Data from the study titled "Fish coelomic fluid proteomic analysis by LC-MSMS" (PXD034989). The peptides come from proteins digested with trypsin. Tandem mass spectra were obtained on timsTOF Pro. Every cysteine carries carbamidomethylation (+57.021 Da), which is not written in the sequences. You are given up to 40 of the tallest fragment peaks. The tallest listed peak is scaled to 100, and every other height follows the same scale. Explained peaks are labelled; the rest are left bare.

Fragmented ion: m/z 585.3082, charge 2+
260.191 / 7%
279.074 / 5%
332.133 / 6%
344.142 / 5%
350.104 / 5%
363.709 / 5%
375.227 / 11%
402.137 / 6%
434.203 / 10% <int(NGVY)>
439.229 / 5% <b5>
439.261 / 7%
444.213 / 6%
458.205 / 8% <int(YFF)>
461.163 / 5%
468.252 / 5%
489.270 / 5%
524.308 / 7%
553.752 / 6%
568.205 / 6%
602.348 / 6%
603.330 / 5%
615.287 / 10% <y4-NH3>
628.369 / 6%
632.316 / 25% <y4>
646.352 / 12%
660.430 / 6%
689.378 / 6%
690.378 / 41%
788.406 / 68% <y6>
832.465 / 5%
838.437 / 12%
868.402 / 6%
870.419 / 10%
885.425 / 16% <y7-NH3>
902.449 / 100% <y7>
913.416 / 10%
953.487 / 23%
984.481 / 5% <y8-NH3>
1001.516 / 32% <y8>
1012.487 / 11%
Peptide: APVNGVYFFR, 0.99
PTMs: none
Formula: C57H80N14O13
Mass error: -0.9 ppm
Explained intensity: 52%
Order not shown by the fragments: A1-P2, Y7-R10